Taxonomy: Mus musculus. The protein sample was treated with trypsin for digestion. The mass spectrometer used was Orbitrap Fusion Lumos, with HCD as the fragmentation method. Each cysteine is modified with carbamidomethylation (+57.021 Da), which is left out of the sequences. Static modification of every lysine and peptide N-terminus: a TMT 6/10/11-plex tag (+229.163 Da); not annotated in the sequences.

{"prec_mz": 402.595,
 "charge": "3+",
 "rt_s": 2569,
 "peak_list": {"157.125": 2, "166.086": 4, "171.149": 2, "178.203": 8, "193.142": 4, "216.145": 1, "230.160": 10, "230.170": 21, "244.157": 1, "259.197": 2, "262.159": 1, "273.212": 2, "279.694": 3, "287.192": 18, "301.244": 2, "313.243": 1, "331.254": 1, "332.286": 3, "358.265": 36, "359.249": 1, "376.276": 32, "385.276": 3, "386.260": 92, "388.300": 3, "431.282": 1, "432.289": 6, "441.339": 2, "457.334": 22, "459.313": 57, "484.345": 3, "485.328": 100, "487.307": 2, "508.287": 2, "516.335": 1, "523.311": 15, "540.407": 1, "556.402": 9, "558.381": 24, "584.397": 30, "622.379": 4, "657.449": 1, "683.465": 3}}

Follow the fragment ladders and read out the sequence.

Neutral precursor mass: 1204.763 Da, from m/z 402.595 at charge 3+.

Take water plus a proton (19.018) as the start and read the y series from the C-terminus:
y1 376.276: +357.258 = K(+229.16)
y2 523.311: +147.035 = M(+15.99)
y3 622.379: +99.068 = V
From the last y ion to the intact peptide (MH+): 583.39 = a stretch that the mass alone does not identify

b fragments, read from the N-terminus, starting with one proton (1.007):
b1 287.192: +286.185 = G with the terminal +229.16
b2 386.260: +99.068 = V
b3 485.328: +99.068 = V
b4 584.397: +99.069 = V
b5 683.465: +99.068 = V
Last b ion to MH+ minus water: 504.29 = a gap (could be K(+229.16) + M(+15.99), in either order)

So the match is GVVVVM[Oxidation]K, and its mass works out to 1204.762 Da.

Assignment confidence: very high
Peaks accounted for: b3 at 485.33, b2 at 386.26, y2-64 at 459.31, a2 at 358.27, y1 at 376.28, b4 at 584.40, y3-64 at 558.38, a3 at 457.33, tag ion at 230.17, b1 at 287.19, y2 at 523.31, y2-64^2 at 230.16, a4 at 556.40, y3 at 622.38, b5 at 683.47, a1 at 259.20, y4-64 at 657.45, y2^2 at 262.16, y1-17 at 359.25